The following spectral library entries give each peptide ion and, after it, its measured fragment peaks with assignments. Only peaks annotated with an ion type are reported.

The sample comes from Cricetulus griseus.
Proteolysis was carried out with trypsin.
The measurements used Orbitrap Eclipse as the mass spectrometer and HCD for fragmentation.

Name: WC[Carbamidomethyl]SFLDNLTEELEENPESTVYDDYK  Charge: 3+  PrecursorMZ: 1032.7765
[
227.10 113 (internal PE)
241.08 117 (internal EE-H2O)
243.13 137 (internal EL)
259.09 209 (internal EE)
310.18 177 (y2)
347.12 109 (b2)
360.14 115 (internal TEE)
425.20 118 (y3)
540.23 180 (y4)
560.25 150 (y9^2)
608.77 334 (y10^2)
694.30 108 (b5)
703.29 501 (y5)
802.35 167 (y6)
809.33 118 (b6)
903.41 152 (y7)
907.37 114 (y15-NH3^2)
990.44 366 (y8)
1019.44 99 (b8-NH3)
1036.45 167 (b8)
1119.48 196 (y9)
1216.53 999 (y10)
1330.57 359 (y11)
1378.56 116 (b11-NH3)
1395.58 198 (b11)
1459.63 171 (y12)
1588.67 162 (y13)
]
Match probability: 0.99

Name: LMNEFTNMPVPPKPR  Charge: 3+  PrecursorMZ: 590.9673
[
175.12 382 (y1)
217.14 508 (a2)
272.17 163 (y2)
297.69 477 (y5^2)
391.16 107 (internal NEF)
461.27 120 (y8^2)
497.32 165 (y4)
594.37 999 (y5)
642.34 180 (y11^2)
763.89 193 (y13^2)
764.39 222 (y13^2 iso1)
790.49 769 (y7)
1136.63 104 (y10)
]
Match probability: 0.99

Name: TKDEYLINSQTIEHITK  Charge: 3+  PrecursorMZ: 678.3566
[
212.14 116 (b2-H2O)
216.10 121 (internal SQ)
228.13 140 (internal IN)
230.15 428 (b2)
245.08 218 (internal DE)
248.16 389 (y2)
341.21 98 (internal LIN)
345.18 155 (b3)
361.24 143 (y3)
380.19 121 (internal IEH)
408.14 431 (internal DEY)
474.22 120 (b4)
481.24 128 (internal TIEH)
498.30 362 (y4)
521.22 335 (internal DEYL)
528.79 139 (y9^2)
576.80 99 (y10-H2O^2)
585.80 131 (y10^2)
627.35 427 (y5)
637.28 303 (b5)
642.35 154 (y11^2)
672.34 122 (precursor-H2O^3)
722.37 161 (a6)
732.35 139 (b6-H2O)
740.43 466 (y6)
750.37 862 (b6)
836.91 105 (b14^2)
841.48 999 (y7)
845.43 107 (b7-H2O)
863.45 487 (b7)
902.47 230 (y15^2)
952.51 169 (y8-NH3)
969.54 174 (y8)
977.49 184 (b8)
1039.54 88 (y9-NH3)
1056.57 429 (y9)
1152.59 106 (y10-H2O)
1153.59 174 (y10-NH3)
1170.61 583 (y10)
]
Match probability: 0.99

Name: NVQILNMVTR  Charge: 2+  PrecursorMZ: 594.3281
[
173.13 75 (internal VT-CO)
175.12 120 (y1)
186.12 986 (a2)
201.12 58 (internal VT)
214.12 246 (b2)
214.15 86 (internal QI-CO)
228.13 98 (internal VQ)
242.15 95 (internal QI)
276.17 88 (y2)
325.15 44 (b3-NH3)
341.22 41 (internal VQI)
342.18 290 (b3)
375.24 64 (y3)
455.26 61 (b4)
478.77 218 (y8-H2O^2)
506.28 77 (y4)
620.32 322 (y5)
716.37 33 (y6-NH3)
733.40 686 (y6)
846.48 643 (y7)
957.52 146 (y8-NH3)
974.54 999 (y8)
]
Match probability: 0.99

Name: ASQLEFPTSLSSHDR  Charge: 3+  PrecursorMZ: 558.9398
[
159.08 113 (b2)
175.12 397 (y1)
269.12 122 (b3-H2O)
287.13 126 (b3)
491.24 84 (y9-H2O^2)
500.24 999 (y9^2)
514.23 134 (y4)
573.78 335 (y10^2)
601.27 367 (y5)
629.29 149 (y11-H2O^2)
686.33 78 (y12-NH3^2)
750.36 78 (y13-NH3^2)
801.38 355 (y7)
902.42 230 (y8)
999.48 576 (y9)
1146.55 92 (y10)
]
Match probability: 0.99